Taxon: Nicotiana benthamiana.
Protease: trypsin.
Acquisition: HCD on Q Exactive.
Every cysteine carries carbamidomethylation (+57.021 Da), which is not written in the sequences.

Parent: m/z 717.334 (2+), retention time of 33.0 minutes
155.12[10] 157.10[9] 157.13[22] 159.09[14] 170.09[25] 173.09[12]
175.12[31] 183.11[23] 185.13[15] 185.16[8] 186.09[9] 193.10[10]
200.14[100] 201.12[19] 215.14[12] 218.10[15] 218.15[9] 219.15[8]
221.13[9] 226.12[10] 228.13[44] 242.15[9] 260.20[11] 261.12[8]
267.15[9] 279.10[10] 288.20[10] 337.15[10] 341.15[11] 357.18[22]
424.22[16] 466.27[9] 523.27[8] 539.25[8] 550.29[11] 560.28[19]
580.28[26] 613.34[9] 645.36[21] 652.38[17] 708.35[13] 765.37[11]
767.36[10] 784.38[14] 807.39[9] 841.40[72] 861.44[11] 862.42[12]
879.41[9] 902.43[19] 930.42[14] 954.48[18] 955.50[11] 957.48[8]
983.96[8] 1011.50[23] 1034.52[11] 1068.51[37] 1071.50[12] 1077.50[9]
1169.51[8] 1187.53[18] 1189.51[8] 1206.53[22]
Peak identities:
200.14 → a2
228.13 → b2
357.18 → b3
424.22 → y3
539.25 → y4
708.35 → precursor-18^2
767.36 → y6
930.42 → y7
1077.50 → y8
1189.51 → y9-17
1206.53 → y9
Putative IDs:
1) NIEFYDIDNKY (confidence 99%)
PTMs: none; Elemental formula: C66H92N14O22; Theoretical neutral mass: 1432.6511 Da; Explained intensity: 25%; Backbone bonds with an ion: 6 of 10; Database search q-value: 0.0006; Neutral mass: 1432.653 Da